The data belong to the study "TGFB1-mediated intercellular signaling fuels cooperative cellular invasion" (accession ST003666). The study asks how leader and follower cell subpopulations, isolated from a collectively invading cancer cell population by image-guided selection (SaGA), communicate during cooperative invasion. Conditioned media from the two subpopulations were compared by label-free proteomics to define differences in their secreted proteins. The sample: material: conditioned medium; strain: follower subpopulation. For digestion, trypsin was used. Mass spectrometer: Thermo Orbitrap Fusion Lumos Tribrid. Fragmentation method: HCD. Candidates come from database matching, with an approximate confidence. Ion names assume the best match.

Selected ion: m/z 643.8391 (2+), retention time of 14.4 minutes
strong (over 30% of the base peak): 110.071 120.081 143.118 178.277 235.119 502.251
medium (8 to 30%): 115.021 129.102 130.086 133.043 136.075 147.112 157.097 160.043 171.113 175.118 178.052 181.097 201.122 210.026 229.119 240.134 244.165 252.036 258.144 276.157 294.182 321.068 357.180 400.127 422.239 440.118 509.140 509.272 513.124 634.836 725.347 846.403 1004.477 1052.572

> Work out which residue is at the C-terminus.
It is lysine (K).

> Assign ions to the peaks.
y1 147.11
y3 422.24
y4 509.27
y6 725.35
b2 235.12
y1-H2O 129.10
y1-NH3 130.09
y2-NH3 258.14
prec-H2O^2+ 634.84
IS internal 201.12
imm. H 110.07
imm. F 120.08

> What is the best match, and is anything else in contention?
- HPTIISESFQK (prob. 99%)

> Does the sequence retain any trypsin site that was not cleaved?
None were missed.